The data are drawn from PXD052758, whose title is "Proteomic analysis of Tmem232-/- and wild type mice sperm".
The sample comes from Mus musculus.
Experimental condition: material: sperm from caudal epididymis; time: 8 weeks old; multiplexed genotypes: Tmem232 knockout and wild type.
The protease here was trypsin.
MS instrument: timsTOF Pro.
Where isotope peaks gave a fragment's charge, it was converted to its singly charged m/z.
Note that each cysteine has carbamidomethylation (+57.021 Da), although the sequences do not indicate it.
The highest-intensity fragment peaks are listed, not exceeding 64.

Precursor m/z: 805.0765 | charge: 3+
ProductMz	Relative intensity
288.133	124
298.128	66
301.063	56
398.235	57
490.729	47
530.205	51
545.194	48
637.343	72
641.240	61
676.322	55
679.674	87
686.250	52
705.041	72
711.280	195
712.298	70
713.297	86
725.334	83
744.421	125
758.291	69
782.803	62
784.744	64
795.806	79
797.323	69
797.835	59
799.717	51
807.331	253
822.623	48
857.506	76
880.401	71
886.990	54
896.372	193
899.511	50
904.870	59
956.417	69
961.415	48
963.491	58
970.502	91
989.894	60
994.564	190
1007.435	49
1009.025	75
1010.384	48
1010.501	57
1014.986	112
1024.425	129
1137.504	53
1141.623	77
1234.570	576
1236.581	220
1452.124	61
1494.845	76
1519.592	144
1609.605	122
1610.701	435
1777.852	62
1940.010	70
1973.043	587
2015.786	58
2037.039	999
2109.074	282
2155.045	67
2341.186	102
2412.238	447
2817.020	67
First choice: ASFAPM[Oxidation]EDKLNQAHLEVQQLK
Assignment confidence: fairly confident, 90%
Chemical formula: C105H169N29O34S | Theoretical neutral mass: 2412.2107 Da | Matched intensity: 28% | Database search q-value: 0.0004 | Measured neutral mass: 2412.208 Da
Fragment ions:
2037.039: y17
1973.043: y17-CH4SO
994.564: y8
744.421: y6
288.133: b3-H2O
970.502: y16++
857.506: y7
1940.010: y16
1010.501: y17-NH3++